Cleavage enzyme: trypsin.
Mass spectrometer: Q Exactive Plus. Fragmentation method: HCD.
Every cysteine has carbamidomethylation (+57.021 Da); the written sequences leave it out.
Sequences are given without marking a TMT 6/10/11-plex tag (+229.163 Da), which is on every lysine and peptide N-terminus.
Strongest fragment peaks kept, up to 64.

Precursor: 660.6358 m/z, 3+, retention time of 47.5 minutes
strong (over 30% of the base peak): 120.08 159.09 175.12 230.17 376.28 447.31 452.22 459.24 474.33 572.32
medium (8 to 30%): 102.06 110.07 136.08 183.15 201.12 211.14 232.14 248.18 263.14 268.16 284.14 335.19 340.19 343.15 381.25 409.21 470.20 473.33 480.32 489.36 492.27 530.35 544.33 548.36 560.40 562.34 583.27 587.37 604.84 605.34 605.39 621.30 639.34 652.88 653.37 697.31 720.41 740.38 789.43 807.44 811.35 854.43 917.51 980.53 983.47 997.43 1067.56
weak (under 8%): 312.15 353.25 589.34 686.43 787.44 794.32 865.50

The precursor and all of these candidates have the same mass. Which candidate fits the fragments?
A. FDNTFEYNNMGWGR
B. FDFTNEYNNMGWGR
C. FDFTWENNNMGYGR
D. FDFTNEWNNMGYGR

Option D. Matched b and y ions per candidate: 6 for A, 8 for B, 9 for C and 12 for D.

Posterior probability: 0.99
Matched peaks: E immonium 102.06, F immonium 120.08, Y immonium 136.08, W immonium 159.09, y1 175.12, tag ion 230.17, y2 232.14, y4 452.22, b2 492.27, y5 583.27, b3 639.34, y6 697.31, b4 740.38, y7-NH3 794.32, y7 811.35, b5 854.43, b6 983.47, y8 997.43
Probably mixed in: DNLPPVDSPLEVTDISDGTAK, charge 4, m/z 661.11; its peaks: y1 376.28, y2 447.31, b2 459.24, y3 548.36, b3 572.32, y5 720.41, y6 807.44, b6 865.50, b7 980.53, b8 1067.56